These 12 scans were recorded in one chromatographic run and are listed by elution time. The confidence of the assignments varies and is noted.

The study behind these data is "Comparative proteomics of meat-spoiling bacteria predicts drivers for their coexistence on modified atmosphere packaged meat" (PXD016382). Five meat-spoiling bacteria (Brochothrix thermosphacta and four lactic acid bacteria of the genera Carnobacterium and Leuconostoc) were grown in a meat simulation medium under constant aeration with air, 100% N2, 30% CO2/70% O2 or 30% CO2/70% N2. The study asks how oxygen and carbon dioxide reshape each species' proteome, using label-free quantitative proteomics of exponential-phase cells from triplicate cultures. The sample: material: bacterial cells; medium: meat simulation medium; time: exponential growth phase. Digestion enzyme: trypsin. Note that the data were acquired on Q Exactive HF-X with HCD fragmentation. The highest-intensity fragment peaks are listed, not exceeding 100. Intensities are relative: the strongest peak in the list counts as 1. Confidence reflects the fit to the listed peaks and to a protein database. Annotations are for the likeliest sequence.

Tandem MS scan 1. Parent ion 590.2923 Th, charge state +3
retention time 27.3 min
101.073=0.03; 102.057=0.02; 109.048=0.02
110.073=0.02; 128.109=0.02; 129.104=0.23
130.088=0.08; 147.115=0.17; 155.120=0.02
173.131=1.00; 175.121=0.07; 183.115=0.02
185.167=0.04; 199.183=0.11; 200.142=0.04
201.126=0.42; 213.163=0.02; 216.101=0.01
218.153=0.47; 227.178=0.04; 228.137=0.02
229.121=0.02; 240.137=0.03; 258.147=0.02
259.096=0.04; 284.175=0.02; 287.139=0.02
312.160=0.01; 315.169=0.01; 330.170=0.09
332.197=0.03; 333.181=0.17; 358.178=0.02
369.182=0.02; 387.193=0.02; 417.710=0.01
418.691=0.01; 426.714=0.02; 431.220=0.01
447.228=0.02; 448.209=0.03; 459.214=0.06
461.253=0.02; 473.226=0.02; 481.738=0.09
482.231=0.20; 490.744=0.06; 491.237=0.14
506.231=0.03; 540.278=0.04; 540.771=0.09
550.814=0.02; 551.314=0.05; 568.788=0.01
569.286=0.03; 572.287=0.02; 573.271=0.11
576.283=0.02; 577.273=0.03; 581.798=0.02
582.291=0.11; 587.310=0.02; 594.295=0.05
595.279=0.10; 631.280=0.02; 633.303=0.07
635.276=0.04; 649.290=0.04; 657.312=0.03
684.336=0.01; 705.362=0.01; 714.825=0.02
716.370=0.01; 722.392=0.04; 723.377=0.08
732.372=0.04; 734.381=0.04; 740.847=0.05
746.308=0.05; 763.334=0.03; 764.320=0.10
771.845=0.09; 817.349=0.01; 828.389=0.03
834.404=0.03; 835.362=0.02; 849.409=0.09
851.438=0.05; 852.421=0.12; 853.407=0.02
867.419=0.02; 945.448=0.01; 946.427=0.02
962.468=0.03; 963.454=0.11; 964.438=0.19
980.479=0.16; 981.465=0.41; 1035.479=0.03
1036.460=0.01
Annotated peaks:
147.115,y1
284.175,y2
684.336,y6
657.312,y12^2+
714.825,y13^2+
771.845,y14^2+
828.389,y15^2+
227.178,b2
129.104,y1-18
130.088,y1-17
763.334,y14-17^2+
199.183,a2
102.057,immonium E
110.073,immonium H
Shortlist:
1. LLNN[Deamidated]GAEEDKGDEVHK (prob. 75%)

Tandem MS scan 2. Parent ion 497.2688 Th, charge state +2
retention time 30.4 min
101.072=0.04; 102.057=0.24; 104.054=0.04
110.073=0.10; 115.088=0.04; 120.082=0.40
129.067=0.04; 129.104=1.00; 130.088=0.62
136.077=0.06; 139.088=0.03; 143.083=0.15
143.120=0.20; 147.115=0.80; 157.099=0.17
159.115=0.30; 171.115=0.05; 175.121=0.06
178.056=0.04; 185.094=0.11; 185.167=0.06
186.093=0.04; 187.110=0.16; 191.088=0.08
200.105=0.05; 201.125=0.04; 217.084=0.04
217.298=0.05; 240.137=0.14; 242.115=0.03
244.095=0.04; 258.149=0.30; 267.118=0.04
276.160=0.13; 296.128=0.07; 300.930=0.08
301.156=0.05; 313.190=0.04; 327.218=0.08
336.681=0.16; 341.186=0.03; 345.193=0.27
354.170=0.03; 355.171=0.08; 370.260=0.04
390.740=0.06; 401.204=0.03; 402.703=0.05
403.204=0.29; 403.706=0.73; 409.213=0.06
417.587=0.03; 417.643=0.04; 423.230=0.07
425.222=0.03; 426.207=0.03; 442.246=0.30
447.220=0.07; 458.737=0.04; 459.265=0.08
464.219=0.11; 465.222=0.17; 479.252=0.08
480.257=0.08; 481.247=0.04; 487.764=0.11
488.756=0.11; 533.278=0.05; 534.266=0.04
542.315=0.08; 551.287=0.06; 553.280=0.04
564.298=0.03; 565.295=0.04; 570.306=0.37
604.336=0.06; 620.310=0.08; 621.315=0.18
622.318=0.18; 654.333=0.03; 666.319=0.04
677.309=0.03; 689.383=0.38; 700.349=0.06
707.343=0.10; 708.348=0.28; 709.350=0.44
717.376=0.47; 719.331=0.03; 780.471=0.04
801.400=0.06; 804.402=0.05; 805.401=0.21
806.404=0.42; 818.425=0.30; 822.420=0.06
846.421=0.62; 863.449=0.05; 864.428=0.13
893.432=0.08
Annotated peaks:
147.115,y1
276.160,y2
423.230,y3
551.287,y4
666.319,y5
822.420,y6
171.115,b2
327.218,b3
442.246,b4
570.306,b5
717.376,b6
846.421,b7
129.104,y1-18
130.088,y1-17
258.149,y2-18
533.278,y4-18
534.266,y4-17
804.402,y6-18
805.401,y6-17
403.204,y6-17^2+
425.222,b4-17
553.280,b5-17
700.349,b6-17
143.120,a2
542.315,a5
689.383,a6
818.425,a7
487.764,prec-18^2+
101.072,immonium Q
102.057,immonium E
120.082,immonium F
403.706,y6-17^2+ iso1
806.404,y6-17 iso1
Shortlist:
1. GLRDQFEK at M+1 (prob. 99%)
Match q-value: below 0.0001

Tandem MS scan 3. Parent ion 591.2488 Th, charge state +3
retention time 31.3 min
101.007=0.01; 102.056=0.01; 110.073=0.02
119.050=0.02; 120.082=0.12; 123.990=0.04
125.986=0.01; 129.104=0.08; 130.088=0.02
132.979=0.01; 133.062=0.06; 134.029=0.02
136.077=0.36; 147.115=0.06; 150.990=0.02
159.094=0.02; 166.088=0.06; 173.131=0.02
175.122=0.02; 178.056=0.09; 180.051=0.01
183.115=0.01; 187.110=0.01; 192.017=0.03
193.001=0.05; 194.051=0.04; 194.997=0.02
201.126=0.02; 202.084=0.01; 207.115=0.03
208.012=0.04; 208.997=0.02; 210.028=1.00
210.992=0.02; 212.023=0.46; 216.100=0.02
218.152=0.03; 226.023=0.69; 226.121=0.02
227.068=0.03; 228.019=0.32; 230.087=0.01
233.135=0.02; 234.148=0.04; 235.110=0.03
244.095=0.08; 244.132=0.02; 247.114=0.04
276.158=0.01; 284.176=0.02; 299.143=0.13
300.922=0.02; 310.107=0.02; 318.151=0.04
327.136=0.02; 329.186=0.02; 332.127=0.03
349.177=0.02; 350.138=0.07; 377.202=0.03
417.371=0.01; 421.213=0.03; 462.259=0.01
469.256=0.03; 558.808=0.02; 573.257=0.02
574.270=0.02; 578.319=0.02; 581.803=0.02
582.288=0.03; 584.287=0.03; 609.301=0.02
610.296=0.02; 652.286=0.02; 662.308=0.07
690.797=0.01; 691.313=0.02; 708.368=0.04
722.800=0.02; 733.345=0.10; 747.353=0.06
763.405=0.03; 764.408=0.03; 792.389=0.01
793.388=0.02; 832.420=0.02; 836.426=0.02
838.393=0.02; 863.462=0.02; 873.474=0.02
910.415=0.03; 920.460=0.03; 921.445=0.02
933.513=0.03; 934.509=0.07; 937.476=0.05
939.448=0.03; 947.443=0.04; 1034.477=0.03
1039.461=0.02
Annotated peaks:
147.115,y1
284.176,y2
469.256,y4
584.287,y5
747.353,y6
910.415,y7
1039.461,y8
722.800,y12^2+
327.136,b2
129.104,y1-18
130.088,y1-17
299.143,a2
102.056,immonium E
110.073,immonium H
136.077,immonium Y
Shortlist:
1. YYGSNM[Oxidation]EYYDANHK at M+1 (prob. 90%)
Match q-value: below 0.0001

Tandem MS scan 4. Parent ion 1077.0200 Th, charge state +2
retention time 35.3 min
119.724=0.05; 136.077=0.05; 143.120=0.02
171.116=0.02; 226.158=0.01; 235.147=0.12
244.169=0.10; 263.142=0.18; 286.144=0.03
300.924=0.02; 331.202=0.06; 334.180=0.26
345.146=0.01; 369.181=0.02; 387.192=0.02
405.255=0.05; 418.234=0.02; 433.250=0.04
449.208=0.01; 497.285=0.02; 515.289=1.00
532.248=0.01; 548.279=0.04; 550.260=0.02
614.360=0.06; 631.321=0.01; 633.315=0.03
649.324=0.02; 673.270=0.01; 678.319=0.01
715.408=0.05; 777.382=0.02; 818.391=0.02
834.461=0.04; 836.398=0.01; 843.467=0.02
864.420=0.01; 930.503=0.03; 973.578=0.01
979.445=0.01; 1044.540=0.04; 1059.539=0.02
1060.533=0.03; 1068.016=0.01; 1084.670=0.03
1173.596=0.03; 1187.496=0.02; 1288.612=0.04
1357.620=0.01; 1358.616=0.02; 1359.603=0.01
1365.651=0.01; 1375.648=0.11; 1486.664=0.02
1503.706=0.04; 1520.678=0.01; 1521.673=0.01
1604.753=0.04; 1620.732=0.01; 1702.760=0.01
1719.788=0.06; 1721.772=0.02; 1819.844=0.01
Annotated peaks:
244.169,y2
331.202,y3
418.234,y4
515.289,y5
614.360,y6
715.408,y7
843.467,y8
930.503,y9
1044.540,y10
1173.596,y11
1288.612,y12
1375.648,y13
1503.706,y14
1604.753,y15
1719.788,y16
263.142,b2
334.180,b3
433.250,b4
548.279,b5
649.324,b6
777.382,b7
864.420,b8
979.445,b9
226.158,y2-18
497.285,y5-18
1358.616,y13-17
1702.760,y16-17
631.321,b6-18
1520.678,b14-18
1620.732,b15-17
235.147,a2
405.255,a4
1068.016,prec-17^2+
143.120,internal-VA-28
171.116,internal-VA
286.144,internal-AVD
345.146,internal-DTQ
369.181,internal-PSSP
387.192,internal-AVDT
136.077,immonium Y
1521.673,b14-18 iso1
Shortlist:
1. YVAVDTQSDENSQTVPSSPK at M+1 (prob. 99%)
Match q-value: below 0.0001

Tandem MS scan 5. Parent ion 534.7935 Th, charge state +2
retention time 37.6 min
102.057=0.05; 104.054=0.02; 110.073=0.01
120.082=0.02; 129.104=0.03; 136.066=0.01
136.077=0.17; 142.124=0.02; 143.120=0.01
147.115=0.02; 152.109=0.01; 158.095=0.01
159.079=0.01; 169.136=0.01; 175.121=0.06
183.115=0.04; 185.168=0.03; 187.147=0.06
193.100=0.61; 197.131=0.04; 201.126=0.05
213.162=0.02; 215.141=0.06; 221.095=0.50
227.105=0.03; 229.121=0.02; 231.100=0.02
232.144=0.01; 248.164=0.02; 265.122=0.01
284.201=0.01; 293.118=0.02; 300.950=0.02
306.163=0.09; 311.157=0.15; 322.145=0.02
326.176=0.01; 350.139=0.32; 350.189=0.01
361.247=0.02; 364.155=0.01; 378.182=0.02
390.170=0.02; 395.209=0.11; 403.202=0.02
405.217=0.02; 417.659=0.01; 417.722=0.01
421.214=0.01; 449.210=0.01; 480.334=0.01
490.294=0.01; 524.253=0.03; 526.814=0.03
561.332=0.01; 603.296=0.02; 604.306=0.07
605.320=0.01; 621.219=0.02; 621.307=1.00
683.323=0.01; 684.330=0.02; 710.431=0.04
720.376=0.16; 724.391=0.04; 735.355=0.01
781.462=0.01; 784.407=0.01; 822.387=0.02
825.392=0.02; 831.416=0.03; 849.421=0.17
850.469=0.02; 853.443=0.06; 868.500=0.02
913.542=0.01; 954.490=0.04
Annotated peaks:
147.115,y1
248.164,y2
361.247,y3
490.294,y4
561.332,y5
724.391,y6
853.443,y7
954.490,y8
215.141,b2
129.104,y1-18
197.131,b2-18
326.176,b3-18
187.147,a2
102.057,immonium E
136.077,immonium Y
Shortlist:
1. LTEYAEITK at M+1 (prob. 90%)
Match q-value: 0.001

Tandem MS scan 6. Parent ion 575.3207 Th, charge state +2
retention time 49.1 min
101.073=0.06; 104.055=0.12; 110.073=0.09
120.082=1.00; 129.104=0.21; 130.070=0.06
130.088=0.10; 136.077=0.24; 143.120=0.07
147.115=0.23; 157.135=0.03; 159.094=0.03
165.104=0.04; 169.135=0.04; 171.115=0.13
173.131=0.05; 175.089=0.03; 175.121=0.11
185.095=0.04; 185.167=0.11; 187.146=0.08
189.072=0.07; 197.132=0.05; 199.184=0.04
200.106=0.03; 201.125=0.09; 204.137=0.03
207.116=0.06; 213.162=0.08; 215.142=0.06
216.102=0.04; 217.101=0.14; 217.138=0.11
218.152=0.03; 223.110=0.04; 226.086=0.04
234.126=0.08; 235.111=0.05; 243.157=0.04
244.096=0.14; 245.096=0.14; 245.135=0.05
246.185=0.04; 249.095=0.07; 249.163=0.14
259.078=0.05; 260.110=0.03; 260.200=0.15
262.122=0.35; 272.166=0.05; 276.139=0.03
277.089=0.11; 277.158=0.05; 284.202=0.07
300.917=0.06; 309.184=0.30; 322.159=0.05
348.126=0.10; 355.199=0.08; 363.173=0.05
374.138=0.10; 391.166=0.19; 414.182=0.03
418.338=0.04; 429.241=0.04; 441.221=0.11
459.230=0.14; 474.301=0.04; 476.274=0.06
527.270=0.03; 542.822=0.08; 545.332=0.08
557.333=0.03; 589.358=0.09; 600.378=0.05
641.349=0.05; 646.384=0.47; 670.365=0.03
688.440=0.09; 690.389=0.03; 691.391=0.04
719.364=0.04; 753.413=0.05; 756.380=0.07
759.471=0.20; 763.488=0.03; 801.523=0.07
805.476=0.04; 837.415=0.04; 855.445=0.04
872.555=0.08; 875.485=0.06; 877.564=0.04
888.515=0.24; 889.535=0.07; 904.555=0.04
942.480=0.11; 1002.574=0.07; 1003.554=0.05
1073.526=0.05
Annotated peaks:
147.115,y1
246.185,y2
474.301,y4
545.332,y5
646.384,y6
759.471,y7
888.515,y8
262.122,b2
391.166,b3
129.104,y1-18
130.088,y1-17
245.096,b2-17
374.138,b3-17
234.126,a2
363.173,a3
120.082,immonium F
Shortlist:
1. FNEITAS[Formyl]LVK (prob. 85%)
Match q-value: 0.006

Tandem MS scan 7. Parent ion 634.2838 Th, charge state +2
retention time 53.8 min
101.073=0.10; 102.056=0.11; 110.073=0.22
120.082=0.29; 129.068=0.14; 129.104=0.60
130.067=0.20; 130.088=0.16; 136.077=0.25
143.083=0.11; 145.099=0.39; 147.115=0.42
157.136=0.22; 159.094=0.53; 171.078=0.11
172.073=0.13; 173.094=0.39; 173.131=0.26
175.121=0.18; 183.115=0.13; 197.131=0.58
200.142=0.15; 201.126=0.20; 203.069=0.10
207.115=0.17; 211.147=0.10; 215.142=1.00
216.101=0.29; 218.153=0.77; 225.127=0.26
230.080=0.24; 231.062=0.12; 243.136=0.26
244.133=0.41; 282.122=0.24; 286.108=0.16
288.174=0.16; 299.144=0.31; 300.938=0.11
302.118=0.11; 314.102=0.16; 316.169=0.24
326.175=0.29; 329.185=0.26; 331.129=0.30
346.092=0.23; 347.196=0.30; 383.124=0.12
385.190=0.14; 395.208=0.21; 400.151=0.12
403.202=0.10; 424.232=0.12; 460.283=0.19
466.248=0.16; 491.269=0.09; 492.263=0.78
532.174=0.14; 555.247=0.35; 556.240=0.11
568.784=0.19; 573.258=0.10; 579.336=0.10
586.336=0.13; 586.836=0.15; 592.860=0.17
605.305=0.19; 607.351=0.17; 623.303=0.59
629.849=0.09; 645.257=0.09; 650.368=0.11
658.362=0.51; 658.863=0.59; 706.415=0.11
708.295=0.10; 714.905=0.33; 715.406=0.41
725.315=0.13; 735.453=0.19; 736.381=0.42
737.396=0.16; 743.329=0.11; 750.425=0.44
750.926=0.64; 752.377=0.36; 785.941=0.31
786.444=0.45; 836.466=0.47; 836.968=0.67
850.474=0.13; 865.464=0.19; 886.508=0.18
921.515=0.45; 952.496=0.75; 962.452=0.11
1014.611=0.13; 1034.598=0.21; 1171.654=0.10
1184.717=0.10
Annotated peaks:
175.121,y1
395.208,y3
492.263,y4
623.303,y5
736.381,y6
231.062,b2
346.092,b3
532.174,b4
645.257,b5
203.069,a2
136.077,immonium Y
159.094,immonium W
Shortlist:
1. N[Deamidated]DDWLMPGYR (prob. 90%)
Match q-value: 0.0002

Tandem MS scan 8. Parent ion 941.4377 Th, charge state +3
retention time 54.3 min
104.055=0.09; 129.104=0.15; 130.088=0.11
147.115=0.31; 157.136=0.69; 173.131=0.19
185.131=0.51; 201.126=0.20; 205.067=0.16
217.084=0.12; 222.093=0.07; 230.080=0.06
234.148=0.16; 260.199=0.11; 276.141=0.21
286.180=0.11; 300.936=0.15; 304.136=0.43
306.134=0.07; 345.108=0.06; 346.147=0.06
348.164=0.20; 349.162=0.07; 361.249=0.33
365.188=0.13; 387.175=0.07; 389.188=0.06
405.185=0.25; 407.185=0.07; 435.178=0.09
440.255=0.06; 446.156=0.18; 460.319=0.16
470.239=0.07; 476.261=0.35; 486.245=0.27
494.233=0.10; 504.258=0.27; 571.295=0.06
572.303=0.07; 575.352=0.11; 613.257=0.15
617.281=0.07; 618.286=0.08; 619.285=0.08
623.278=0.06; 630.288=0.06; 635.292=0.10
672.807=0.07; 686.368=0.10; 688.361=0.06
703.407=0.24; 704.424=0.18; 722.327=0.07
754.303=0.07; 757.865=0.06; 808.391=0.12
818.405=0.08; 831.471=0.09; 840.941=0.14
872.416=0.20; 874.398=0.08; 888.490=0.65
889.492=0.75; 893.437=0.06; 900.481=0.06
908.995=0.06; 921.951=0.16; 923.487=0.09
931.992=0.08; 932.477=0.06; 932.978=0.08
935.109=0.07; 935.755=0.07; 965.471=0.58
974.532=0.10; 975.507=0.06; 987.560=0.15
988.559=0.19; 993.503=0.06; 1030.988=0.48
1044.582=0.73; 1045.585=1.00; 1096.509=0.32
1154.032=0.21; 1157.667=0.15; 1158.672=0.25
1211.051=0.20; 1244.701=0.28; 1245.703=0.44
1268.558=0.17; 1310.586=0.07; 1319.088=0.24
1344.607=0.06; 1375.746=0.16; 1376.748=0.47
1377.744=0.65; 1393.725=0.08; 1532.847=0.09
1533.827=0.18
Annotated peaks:
147.115,y1
234.148,y2
365.188,y3
494.233,y4
623.278,y5
1344.607,y11
672.807,y11^2+
757.865,y13^2+
808.391,y14^2+
872.416,y15^2+
921.951,y16^2+
965.471,y17^2+
1030.988,y18^2+
1096.509,y19^2+
1154.032,y20^2+
1211.051,y21^2+
1268.558,y22^2+
1319.088,y23^2+
185.131,b2
286.180,b3
129.104,y1-18
130.088,y1-17
348.164,y3-17
635.292,y10-18^2+
613.257,b6-17
157.136,a2
345.108,internal-DND
446.156,internal-TDND
104.055,immonium M
Shortlist:
1. ALTDNDMMSVQTAVGDRYVMEEMSK at M+1 (prob. 99%)
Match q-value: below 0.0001

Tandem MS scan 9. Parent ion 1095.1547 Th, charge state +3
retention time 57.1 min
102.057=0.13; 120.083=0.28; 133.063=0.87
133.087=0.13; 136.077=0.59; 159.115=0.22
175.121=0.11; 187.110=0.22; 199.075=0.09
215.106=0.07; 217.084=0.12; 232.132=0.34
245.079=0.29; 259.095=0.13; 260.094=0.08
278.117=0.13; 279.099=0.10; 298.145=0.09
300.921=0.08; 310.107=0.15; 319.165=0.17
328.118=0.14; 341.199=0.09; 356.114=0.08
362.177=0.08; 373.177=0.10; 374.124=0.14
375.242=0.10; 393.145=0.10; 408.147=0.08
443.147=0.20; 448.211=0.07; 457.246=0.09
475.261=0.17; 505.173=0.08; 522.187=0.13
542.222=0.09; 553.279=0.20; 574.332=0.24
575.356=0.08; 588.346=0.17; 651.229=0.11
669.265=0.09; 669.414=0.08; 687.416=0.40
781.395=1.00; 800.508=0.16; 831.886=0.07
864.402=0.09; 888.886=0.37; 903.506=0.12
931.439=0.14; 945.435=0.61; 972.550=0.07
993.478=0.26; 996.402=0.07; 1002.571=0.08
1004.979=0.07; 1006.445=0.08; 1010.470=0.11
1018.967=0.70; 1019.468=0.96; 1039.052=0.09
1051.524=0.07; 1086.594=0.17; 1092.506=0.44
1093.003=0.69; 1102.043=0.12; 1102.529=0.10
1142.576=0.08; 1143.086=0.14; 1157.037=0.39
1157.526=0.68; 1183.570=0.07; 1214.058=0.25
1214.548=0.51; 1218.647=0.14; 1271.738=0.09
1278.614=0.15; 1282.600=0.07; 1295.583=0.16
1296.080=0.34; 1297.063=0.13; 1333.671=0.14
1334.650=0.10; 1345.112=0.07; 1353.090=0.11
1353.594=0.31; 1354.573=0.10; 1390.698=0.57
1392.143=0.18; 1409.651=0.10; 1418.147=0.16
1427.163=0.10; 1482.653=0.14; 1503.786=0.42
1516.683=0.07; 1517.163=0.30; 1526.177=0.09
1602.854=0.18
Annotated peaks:
133.063,y1
232.132,y2
319.165,y3
448.211,y4
341.199,b3
553.279,b5
781.395,b7
993.478,b9
1278.614,b12
1409.651,b13
888.886,b16^2+
945.435,b17^2+
1018.967,b18^2+
1092.506,b19^2+
1157.037,b20^2+
1214.058,b21^2+
1295.583,b22^2+
1353.090,b23^2+
215.106,y2-17
328.118,internal-DPD
356.114,internal-DEE-18
374.124,internal-DEE
393.145,internal-NYD
408.147,internal-YDE
522.187,internal-ENYD
102.057,immonium E
120.083,immonium F
136.077,immonium Y
1019.468,b18^2+ iso1
1093.003,b19^2+ iso1
1296.080,b22^2+ iso1
1353.594,b23^2+ iso1
Shortlist:
1. SPRPDIDPDLGDMHDDIFFENYDEESVN at M+2 (prob. 85%)
2. SPRPDIDPDLGDMHDDIFFEN[Deamidated]YDEESVN at M+1 (prob. 15%)
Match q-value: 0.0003

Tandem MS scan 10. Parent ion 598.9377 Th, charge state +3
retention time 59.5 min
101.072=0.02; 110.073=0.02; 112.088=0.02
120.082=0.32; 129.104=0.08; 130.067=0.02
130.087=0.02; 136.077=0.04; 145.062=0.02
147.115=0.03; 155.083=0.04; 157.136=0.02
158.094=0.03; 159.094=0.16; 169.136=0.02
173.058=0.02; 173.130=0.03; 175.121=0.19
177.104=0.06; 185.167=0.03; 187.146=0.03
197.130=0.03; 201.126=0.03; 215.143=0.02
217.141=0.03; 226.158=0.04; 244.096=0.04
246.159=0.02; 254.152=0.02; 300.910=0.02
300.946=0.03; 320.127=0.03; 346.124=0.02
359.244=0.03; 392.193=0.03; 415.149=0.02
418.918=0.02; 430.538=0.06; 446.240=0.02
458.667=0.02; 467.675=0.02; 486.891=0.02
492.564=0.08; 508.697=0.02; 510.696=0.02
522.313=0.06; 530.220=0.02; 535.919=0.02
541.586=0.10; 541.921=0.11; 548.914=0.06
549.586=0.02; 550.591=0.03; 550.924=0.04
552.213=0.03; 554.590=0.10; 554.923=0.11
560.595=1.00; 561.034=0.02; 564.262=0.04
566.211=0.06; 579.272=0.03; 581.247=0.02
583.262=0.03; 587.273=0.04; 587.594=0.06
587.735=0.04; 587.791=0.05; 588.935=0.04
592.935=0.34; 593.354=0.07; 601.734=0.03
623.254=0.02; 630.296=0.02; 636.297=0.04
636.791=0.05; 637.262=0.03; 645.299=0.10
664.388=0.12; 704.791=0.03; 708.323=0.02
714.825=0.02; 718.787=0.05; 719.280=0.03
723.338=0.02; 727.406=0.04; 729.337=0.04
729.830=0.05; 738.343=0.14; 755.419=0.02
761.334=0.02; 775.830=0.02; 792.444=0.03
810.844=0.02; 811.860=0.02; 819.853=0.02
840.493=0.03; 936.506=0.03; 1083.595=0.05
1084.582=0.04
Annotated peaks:
175.121,y1
246.159,y2
359.244,y3
522.313,y4
593.354,y5
664.388,y6
792.444,y7
936.506,y9
645.299,y12^2+
738.343,y13^2+
492.564,y13^3+
541.586,y14^3+
560.595,y15^3+
173.058,b2
320.127,b3
158.094,y1-17
636.297,y12-18^2+
636.791,y12-17^2+
729.337,y13-18^2+
729.830,y13-17^2+
145.062,a2
592.935,prec-18^3+
101.072,immonium Q
112.088,immonium R-17
120.082,immonium F
136.077,immonium Y
159.094,immonium W
541.921,y14^3+ iso1
Shortlist:
1. DGFWDSLGSQAAYIAR and a calcium ion in place of two protons (+37.947 Da), position not fixed by the fragments (prob. 90%)

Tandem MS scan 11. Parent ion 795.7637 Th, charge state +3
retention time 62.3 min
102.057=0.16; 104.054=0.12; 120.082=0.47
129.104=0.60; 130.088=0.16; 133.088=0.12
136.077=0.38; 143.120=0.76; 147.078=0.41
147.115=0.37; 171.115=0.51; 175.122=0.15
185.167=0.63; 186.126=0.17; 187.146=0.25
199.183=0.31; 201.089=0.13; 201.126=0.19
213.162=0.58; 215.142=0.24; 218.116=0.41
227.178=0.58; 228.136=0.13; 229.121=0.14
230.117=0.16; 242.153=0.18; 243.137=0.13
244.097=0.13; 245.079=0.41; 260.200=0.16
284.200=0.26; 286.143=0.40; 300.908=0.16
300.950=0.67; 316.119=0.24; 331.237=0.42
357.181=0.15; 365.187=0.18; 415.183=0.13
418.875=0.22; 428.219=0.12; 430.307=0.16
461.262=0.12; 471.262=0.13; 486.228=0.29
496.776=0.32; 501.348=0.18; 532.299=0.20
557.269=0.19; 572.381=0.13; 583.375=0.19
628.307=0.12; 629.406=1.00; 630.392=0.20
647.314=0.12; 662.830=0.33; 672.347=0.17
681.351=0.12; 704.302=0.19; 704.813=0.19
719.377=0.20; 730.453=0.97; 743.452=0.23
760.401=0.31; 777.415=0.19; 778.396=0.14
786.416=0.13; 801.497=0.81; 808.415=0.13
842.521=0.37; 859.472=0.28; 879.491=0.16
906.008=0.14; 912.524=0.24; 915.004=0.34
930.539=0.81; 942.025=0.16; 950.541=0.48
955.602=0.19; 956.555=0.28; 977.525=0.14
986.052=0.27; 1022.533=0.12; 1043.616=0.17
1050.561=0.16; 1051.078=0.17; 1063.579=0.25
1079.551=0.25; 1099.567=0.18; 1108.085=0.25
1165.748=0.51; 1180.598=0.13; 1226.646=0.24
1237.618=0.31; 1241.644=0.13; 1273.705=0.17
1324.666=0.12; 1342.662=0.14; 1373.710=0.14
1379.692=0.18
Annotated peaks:
147.115,y1
260.200,y2
331.237,y3
430.307,y4
501.348,y5
572.381,y6
629.406,y7
730.453,y8
801.497,y9
930.539,y10
1043.616,y11
1273.705,y13
879.491,y17^2+
915.004,y18^2+
950.541,y19^2+
986.052,y20^2+
1050.561,y21^2+
1108.085,y22^2+
171.115,b2
286.143,b3
415.183,b4
486.228,b5
557.269,b6
628.307,b7
1342.662,b13
129.104,y1-18
130.088,y1-17
912.524,y10-18
906.008,y18-18^2+
942.025,y19-17^2+
977.525,y20-17^2+
1099.567,y22-17^2+
1324.666,b13-18
662.830,b13-18^2+
719.377,b14-18^2+
143.120,a2
230.117,internal-ATG
242.153,internal-AAV
284.200,internal-VAL
316.119,internal-DEA
357.181,internal-NEL
428.219,internal-ANEL
102.057,immonium E
Shortlist:
1. GLDEAAANELKETLEATGAAVALK (prob. 99%)
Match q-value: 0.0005

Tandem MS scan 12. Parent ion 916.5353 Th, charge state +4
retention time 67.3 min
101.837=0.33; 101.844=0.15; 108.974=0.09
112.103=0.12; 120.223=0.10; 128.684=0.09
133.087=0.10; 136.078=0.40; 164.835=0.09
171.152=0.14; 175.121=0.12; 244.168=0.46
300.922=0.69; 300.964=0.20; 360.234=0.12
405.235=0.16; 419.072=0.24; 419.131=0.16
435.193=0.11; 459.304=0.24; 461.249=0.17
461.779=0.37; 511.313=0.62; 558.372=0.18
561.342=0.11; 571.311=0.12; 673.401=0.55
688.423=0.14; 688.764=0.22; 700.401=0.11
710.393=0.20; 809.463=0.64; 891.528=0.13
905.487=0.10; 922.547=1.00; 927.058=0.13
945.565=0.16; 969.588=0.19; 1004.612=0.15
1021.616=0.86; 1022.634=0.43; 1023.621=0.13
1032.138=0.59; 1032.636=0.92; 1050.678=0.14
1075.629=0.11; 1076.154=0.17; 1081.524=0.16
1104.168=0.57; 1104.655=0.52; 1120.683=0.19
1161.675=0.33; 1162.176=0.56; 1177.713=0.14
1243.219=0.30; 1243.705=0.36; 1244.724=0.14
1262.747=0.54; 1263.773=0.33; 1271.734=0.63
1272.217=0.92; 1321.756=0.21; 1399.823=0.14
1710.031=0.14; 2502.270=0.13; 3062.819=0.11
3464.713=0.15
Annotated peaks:
175.121,y1
1050.678,y9
1262.747,y11
1399.823,y12
927.058,y16^2+
1032.138,y18^2+
688.423,y18^3+
1104.168,y20^2+
1161.675,y21^2+
1243.219,y22^2+
1271.734,y23^2+
710.393,b6
809.463,b7
405.235,b7^2+
922.547,b8
461.779,b8^2+
1021.616,b9
511.313,b9^2+
1120.683,b10
1177.713,b11
1023.621,y18-17^2+
435.193,internal-VGYD
136.078,immonium Y
688.764,y18^3+ iso1
1032.636,y18^2+ iso1
1162.176,y21^2+ iso1
Shortlist:
1. IRVPEDVIVVGYDGSPIVQLLHPDLPTIIQPIR at M+1 (prob. 90%)
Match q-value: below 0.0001